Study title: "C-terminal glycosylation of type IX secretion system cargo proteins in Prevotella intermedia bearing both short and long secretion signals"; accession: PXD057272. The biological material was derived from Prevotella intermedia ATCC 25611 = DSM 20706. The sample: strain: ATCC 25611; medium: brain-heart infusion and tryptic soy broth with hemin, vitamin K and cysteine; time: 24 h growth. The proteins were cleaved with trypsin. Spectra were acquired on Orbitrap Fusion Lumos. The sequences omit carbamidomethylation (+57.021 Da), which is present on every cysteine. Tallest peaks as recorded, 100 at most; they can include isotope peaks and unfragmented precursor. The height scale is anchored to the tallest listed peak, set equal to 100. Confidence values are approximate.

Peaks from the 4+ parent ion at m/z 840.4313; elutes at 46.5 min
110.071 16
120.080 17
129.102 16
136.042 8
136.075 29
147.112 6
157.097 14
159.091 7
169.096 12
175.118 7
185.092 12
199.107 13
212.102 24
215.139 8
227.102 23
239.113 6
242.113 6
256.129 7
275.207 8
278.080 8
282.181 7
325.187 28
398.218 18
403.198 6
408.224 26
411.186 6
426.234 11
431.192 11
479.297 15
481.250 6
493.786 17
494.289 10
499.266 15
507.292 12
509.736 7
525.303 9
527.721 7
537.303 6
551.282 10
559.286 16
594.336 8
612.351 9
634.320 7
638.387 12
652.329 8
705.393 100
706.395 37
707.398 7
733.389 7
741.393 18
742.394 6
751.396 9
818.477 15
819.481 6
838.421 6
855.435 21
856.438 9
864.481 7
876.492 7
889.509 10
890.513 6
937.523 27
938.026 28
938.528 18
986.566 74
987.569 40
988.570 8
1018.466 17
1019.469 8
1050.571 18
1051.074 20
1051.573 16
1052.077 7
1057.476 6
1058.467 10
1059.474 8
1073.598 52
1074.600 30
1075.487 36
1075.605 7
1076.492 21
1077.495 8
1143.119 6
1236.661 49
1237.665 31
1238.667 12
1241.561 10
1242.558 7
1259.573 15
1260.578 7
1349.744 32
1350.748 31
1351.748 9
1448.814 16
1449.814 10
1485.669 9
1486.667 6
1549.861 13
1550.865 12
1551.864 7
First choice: FLHTLENM[+31.9898]GPSPEPNLTVLYSPALPEGFKK
Confidence: 90%
Elemental formula: C154H236N36O46S; Error: +0.2 ppm; Backbone bonds with an ion: 21 of 29; Residues whose order the peaks leave open: F1-H3, P10-S11, P12-E13, P14-L16, P25-E26, G27-F28
Peak labels: 705.393 y(6), 986.566 y(9), 1073.598 y(10), 1236.661 y(11), 987.569 y(9) isotope, 706.395 y(6) isotope, 1075.487 b(9), 1349.744 y(12), 1237.665 y(11) isotope, 1350.748 y(12) isotope, 1074.600 y(10) isotope, 136.075 imm Y, 325.187 PNL internal, 938.026 y(17)++ isotope, 937.523 y(17)++, 212.102 PN internal, 227.102 PE internal, 855.435 b(7), 1076.492 b(9) isotope, 1051.074 y(19)++ isotope, 1050.571 y(19)++, 938.528 y(17)++ 2nd isotope, 398.218 b(3), 741.393 b(6), 1018.466 b(8), 120.080 imm F, 493.786 y(9)++, 129.102 y(1)-H2O, 559.286 PEGFK internal, 1051.573 y(19)++ 2nd isotope, 110.071 imm H, 1448.814 y(13), 818.477 y(7), 479.297 y(4), 499.266 b(4), 1259.573 b(11), 157.097 PS-CO internal, 1549.861 y(14), 199.107 PE-CO internal, 169.096 PA internal, 638.387 PNLTVL internal, 1550.865 y(14) isotope, 185.092 PS internal, 1238.667 y(11) 2nd isotope, 426.234 PNLT internal, 431.192 PEGF internal, 551.282 PEPNL internal, 1449.814 y(13) isotope, 1241.561 b(11)-H2O, 1058.467 b(9)-NH3, 889.509 y(8), 494.289 y(9)++ isotope, 1351.748 y(12) 2nd isotope, 612.351 b(5), 1485.669 b(13), 856.438 b(7) isotope, 525.303 PNLTV internal, 1059.474 b(9)-NH3 isotope, 215.139 TL internal, 1077.495 b(9) 2nd isotope, 988.570 y(9) 2nd isotope, 278.080 NM[+31.9898] internal, 594.336 b(5)-H2O, 275.207 y(2), 1019.469 b(8) isotope, 652.329 PEPNLT internal, 707.398 y(6) 2nd isotope, 1551.864 y(14) 2nd isotope, 256.129 SPA internal, 1075.605 y(10) 2nd isotope, 282.181 PAL internal, 509.736 b(8)++, 1242.558 b(11)-H2O isotope, 1260.578 b(11) isotope, 1052.077 y(19)++ 3rd isotope, 742.394 b(6) isotope, 1057.476 b(9)-H2O, 1486.667 b(13) isotope, 819.481 y(7) isotope, 411.186 PSPE internal, 890.513 y(8) isotope, 537.303 y(10)++, 242.113 GPS internal, 147.112 y(1), 239.113 HT internal